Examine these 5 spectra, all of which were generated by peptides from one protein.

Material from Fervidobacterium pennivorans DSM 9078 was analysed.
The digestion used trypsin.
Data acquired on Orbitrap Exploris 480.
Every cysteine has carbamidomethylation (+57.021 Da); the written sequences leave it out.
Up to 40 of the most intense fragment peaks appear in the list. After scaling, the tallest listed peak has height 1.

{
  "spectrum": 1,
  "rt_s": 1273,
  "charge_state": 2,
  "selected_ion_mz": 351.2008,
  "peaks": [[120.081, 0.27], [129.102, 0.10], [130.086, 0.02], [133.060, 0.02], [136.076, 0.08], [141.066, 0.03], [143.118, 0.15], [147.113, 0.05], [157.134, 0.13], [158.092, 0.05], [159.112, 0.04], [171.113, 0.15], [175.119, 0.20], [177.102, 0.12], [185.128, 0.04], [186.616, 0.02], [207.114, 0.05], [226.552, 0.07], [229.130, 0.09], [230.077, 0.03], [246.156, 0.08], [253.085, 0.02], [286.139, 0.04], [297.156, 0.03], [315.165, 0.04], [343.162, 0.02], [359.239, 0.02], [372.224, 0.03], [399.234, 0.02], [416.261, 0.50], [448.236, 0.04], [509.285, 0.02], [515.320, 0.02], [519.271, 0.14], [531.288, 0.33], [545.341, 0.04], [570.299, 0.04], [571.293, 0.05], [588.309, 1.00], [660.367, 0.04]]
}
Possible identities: {"LGDGIAR": "99%"}
Fragment annotation: 175.119 (y1), 246.156 (y2), 359.239 (y3), 416.261 (y4), 531.288 (y5), 588.309 (y6), 171.113 (b2), 286.139 (b3), 343.162 (b4), 158.092 (y1-17), 229.130 (y2-17), 399.234 (y4-17), 570.299 (y6-18), 143.118 (a2), 315.165 (a4), 157.134 (int. IA-28), 185.128 (int. IA), 230.077 (int. GDG)

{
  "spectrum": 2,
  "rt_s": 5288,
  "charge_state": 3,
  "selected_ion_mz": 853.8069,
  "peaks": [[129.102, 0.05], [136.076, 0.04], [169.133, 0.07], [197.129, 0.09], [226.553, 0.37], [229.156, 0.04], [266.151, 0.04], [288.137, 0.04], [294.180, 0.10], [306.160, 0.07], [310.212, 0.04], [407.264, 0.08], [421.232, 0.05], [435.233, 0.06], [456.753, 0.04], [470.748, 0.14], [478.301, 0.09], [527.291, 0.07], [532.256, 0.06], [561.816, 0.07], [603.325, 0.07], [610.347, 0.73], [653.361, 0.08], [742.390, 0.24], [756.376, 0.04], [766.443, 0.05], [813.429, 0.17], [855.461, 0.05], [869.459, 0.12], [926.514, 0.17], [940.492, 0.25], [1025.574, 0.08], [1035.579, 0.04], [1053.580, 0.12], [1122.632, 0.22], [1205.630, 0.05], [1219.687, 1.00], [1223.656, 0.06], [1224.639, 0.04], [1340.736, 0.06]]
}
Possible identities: {"VGMPKENIALSTVPPVIAPLPEMR": "99%"}
Fragment annotation: 306.160 (y2), 532.256 (y4), 742.390 (y6), 813.429 (y7), 926.514 (y8), 1025.574 (y9), 1122.632 (y10), 561.816 (y10^2), 1219.687 (y11), 610.347 (y11^2), 288.137 (b3), 756.376 (b7), 869.459 (b8), 435.233 (b8^2), 940.492 (b9), 470.748 (b9^2), 1053.580 (b10), 527.291 (b10^2), 1340.736 (b13), 1035.579 (b10-18), 1223.656 (b12-18), 1224.639 (b12-17), 129.102 (a2), 169.133 (int. VP-28), 197.129 (int. VP), 294.180 (int. VPP), 310.212 (int. PVI), 407.264 (int. PPVI), 478.301 (int. PPVIA), 653.361 (int. PKENIA)

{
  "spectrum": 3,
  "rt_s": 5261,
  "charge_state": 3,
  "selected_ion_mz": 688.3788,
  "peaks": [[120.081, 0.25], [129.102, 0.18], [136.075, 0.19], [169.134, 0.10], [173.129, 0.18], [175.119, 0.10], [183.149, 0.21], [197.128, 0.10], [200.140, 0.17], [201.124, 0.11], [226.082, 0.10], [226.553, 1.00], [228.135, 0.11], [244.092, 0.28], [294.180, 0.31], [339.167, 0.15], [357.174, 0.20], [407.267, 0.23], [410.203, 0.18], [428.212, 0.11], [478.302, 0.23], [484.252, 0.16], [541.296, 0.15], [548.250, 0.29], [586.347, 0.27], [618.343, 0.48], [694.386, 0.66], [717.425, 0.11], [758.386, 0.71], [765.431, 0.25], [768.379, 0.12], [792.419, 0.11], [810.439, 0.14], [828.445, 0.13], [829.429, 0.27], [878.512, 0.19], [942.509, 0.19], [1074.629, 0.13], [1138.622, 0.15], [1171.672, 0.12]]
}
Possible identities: {"ENIALSTVPPVIAPLPEM[Oxidation]R": "99%"}
Fragment annotation: 175.119 (y1), 548.250 (y4), 758.386 (y6), 829.429 (y7), 942.509 (y8), 1138.622 (y10), 618.343 (y11^2), 244.092 (b2), 357.174 (b3), 428.212 (b4), 541.296 (b5), 828.445 (b8), 484.252 (y4-64), 694.386 (y6-64), 878.512 (y8-64), 1074.629 (y10-64), 586.347 (y11-64^2), 226.082 (b2-18), 339.167 (b3-18), 410.203 (b4-18), 810.439 (b8-18), 294.180 (int. VPP), 407.267 (int. PPVI), 478.302 (int. PPVIA)

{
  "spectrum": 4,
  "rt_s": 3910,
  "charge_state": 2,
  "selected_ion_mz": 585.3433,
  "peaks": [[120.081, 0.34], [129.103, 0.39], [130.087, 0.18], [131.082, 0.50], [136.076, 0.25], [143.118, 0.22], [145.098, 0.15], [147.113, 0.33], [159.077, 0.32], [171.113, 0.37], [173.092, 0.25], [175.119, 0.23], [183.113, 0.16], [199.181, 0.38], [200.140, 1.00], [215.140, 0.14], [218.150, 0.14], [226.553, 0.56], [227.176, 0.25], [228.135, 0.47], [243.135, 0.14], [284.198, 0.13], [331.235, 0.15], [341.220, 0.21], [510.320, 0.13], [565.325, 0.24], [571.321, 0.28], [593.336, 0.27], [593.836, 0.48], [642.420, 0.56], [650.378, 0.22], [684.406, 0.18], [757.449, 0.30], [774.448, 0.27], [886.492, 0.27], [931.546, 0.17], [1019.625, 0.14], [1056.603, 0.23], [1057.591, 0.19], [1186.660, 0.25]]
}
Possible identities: {"LGLEDPTIIAK": "99%"}
Fragment annotation: 147.113 (y1), 218.150 (y2), 331.235 (y3), 642.420 (y6), 757.449 (y7), 886.492 (y8), 1056.603 (y10), 171.113 (b2), 284.198 (b3), 129.103 (y1-18), 130.087 (y1-17), 200.140 (y2-18), 143.118 (a2)

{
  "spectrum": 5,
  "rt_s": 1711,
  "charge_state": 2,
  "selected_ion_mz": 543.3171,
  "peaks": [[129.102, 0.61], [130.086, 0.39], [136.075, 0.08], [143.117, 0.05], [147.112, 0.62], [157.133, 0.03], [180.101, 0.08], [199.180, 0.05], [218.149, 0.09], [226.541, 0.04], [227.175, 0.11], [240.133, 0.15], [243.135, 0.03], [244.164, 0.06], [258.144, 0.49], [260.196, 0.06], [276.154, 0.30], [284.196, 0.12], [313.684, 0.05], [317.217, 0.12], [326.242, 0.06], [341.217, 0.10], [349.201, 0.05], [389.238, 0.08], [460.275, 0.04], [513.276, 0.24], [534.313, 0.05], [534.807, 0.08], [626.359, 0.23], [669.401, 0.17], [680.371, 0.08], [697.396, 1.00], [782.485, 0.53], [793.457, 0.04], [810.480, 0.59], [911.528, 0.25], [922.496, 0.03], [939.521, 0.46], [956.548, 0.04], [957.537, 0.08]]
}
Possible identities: {"RLNELAIEK": "99%"}
Fragment annotation: 147.112 (y1), 276.154 (y2), 389.238 (y3), 460.275 (y4), 513.276 (b4), 626.359 (b5), 313.684 (b5^2), 697.396 (b6), 349.201 (b6^2), 810.480 (b7), 939.521 (b8), 129.102 (y1-18), 130.086 (y1-17), 258.144 (y2-18), 680.371 (b6-17), 793.457 (b7-17), 922.496 (b8-17), 669.401 (a6), 782.485 (a7), 911.528 (a8), 534.313 (prec-18^2), 534.807 (prec-17^2), 243.135 (int. EL)

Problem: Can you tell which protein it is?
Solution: Cobalamin binding protein (Ferpe_1994, H9UEU9).

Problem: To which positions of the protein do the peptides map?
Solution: VGMPKENIALSTVPPVIAPLPEMR (250-273), ENIALSTVPPVIAPLPEMR (255-273), LGDGIAR (414-420), LGLEDPTIIAK (537-547), RLNELAIEK (672-680).

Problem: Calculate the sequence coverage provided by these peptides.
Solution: Of the 732 residues in the protein, the peptides cover 51, or 7%.